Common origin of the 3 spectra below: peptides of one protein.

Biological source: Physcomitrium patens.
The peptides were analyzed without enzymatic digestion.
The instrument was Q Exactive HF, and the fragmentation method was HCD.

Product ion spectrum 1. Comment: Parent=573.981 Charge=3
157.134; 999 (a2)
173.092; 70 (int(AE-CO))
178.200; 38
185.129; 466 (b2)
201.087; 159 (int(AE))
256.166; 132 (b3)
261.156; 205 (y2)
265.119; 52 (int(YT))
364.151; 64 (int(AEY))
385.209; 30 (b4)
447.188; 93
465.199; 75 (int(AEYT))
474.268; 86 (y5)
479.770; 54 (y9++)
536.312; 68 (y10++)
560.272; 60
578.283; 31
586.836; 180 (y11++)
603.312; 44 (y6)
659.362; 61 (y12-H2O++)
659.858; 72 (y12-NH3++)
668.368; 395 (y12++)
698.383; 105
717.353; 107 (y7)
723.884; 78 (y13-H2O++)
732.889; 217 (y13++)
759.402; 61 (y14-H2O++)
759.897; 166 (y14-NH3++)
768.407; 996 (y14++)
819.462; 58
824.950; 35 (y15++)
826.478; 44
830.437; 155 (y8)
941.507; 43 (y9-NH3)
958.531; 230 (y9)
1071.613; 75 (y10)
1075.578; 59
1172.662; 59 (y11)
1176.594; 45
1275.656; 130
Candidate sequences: {"AIAEYTIKINEGGVKN": "99%"}

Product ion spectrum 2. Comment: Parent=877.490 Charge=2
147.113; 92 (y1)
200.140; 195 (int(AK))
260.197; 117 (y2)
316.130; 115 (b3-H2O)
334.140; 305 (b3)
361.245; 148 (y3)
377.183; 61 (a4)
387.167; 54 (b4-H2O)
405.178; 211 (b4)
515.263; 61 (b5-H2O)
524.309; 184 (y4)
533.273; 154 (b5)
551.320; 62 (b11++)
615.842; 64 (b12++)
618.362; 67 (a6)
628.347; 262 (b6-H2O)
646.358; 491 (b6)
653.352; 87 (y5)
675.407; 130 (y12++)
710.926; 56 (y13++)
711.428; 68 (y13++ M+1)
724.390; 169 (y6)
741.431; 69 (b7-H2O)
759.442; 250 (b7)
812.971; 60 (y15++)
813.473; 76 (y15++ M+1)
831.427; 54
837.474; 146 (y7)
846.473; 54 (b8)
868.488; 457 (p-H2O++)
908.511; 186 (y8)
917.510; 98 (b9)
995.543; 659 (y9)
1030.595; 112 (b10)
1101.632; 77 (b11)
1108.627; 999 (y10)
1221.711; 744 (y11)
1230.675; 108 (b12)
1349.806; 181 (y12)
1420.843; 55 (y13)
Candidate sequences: {"EGFAKIISAIAEYTIK": "99%"}

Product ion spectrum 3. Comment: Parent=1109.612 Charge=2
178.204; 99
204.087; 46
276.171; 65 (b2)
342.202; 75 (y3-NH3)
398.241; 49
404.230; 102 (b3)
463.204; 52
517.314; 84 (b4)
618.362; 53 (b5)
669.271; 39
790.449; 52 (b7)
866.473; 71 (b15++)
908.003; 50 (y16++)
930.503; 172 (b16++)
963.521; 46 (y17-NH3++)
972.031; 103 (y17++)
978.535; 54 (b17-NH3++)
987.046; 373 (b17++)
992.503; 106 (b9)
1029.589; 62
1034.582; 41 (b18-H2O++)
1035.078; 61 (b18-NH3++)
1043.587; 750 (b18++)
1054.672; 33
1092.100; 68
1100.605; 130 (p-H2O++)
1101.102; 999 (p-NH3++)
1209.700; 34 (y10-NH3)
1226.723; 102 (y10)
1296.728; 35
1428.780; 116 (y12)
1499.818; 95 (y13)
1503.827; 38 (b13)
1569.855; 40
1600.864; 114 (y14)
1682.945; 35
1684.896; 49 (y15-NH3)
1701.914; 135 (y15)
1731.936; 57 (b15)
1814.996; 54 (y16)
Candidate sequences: {"FKQITTASDNLRKEVQLIN": "99%"}

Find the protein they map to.
Uncharacterized protein (LOC112291799, A0A2K1JIX3).

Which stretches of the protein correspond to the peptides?
EGFAKIISAIAEYTIK (66-81), AIAEYTIKINEGGVKN (74-89), FKQITTASDNLRKEVQLIN (206-224).

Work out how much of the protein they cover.
43 of 543 residues (8%).